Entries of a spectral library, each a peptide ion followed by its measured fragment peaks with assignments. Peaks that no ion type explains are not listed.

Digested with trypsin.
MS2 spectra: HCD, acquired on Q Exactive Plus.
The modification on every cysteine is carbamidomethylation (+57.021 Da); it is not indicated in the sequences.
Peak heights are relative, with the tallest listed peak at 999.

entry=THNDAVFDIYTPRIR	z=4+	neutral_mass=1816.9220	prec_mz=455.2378
m/z intensity label
136.075 408 immonium Y
143.117 265 AV-CO internal
171.112 112 AV internal
175.118 334 y1
201.123 315 DI-CO internal
229.117 86 DI internal
235.106 146 FD-CO internal
239.113 387 b2
249.158 102 IY-CO internal
252.108 62 HN internal
263.101 206 FD internal
271.180 101 y4++
277.154 63 IY internal
321.705 72 y5++
353.155 70 b3
394.230 59 y6-H2O++
403.233 284 y6++
450.173 54 b4-H2O
459.778 999 y7++
468.182 401 b4
511.222 114 a5
517.291 879 y8++
521.207 98 b5-H2O
522.193 77 b5-NH3
524.330 197 y4-NH3
539.219 772 b5
541.355 146 y4
590.824 775 y9++
610.290 80 a6
620.280 62 b6-H2O
625.378 164 y5-NH3
638.284 203 b6
642.405 108 y5
788.438 234 y6-NH3
805.464 148 y6
Reliability: confident

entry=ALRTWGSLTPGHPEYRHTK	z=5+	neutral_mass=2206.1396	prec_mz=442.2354
m/z intensity label
155.081 102 PG internal
157.133 312 a2
159.091 301 immonium W
173.128 371 SL-CO internal
185.127 77 b2
187.143 146 LT-CO internal
195.087 171 GH internal
201.123 187 SL internal
215.138 138 LT internal
292.139 309 PGH internal
341.227 113 b3
352.695 101 y5++
407.874 276 y10+++
456.736 81 y7-H2O++
465.741 363 y7++
525.263 115 y8-H2O++
534.270 211 y8++
557.318 127 LRTW internal
562.781 194 y9++
602.303 103 y10-H2O++
602.800 104 y10-H2O++ isotope
611.307 794 y10++
661.829 216 y11++
685.375 137 b6
704.381 181 y5
754.394 103 b7-H2O
772.404 134 b7
912.468 96 y7-H2O
913.456 107 y7-NH3
930.475 999 y7
Reliability: confident

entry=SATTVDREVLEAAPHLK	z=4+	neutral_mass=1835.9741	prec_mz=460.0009
m/z intensity label
129.102 683 y1-H2O
130.086 533 y1-NH3
131.081 999 a2
147.112 537 y1
159.075 449 b2
247.657 203 y4++
260.195 201 y2
348.199 141 PHL internal
397.253 173 y3
472.248 126 TVDR internal
494.307 792 y4
565.342 113 y5
601.297 111 b11++
636.381 280 y6
689.369 118 y12++
738.906 213 y13++
747.412 97 y7-H2O
765.421 237 y7
Reliability: confident

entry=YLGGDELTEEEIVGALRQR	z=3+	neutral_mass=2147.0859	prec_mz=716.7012
m/z intensity label
157.133 20 AL-CO internal
171.112 34 LG internal
175.118 47 y1
185.128 14 AL internal
187.143 19 LT-CO internal
197.127 18 LT-H2O internal
215.138 28 LT internal
217.080 15 DE-CO internal
228.133 16 LGG internal
230.076 15 GGD internal
243.131 13 EL internal
245.075 19 DE internal
249.158 394 a2
277.153 74 b2
359.118 15 GGDE internal
521.313 17 y9++
585.830 36 y10++
650.354 37 y11++
683.394 35 y6-NH3
700.874 119 y12++
757.416 104 y13++
782.460 23 y7-NH3
812.931 20 y14-H2O++
813.438 28 y14-H2O++ isotope
821.936 153 y14++
879.451 56 y15++
907.959 94 y16++
927.465 43 y17-H2O++
936.471 999 y17++
993.013 113 y18++
1024.592 13 y9-NH3
1383.716 16 y12-NH3
Reliability: confident

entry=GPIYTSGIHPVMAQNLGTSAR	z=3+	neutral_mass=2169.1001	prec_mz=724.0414
m/z intensity label
155.081 772 b2
159.075 90 GT internal
169.132 102 PV-CO internal
171.111 110 GI internal
175.119 119 y1
197.127 106 PV internal
228.133 79 NL internal
240.169 166 a3
258.144 75 SGI internal
268.165 220 b3
395.204 75 SGIH internal
491.255 154 y5
604.336 84 y6
622.824 80 y12++
682.346 125 y13-H2O++
682.849 138 y13-NH3++
691.350 175 y13++
718.384 115 y7
776.402 99 y15++
819.918 105 y16++
820.426 155 y16++ isotope
846.445 109 y8
870.444 266 y17++
917.480 173 y9
943.473 126 y18-NH3++
951.977 329 y18++
1005.522 91 b10-H2O
1008.510 175 y19++
1048.514 229 y10
1147.581 84 y11
1244.637 999 y12
1381.697 106 y13
Reliability: confident

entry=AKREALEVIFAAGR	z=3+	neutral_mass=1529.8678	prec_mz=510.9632
m/z intensity label
112.087 70 immonium R-NH3
120.080 999 immonium F
158.092 91 y1-NH3
175.118 289 y1
183.112 66 b2-NH3
303.176 129 y3
374.211 299 y4
399.726 82 b7++
449.262 113 b8++
521.281 660 y5
634.365 268 y6
669.410 58 b6
733.434 94 y7
798.436 306 b7
869.521 77 a8
897.511 184 b8
Reliability: confident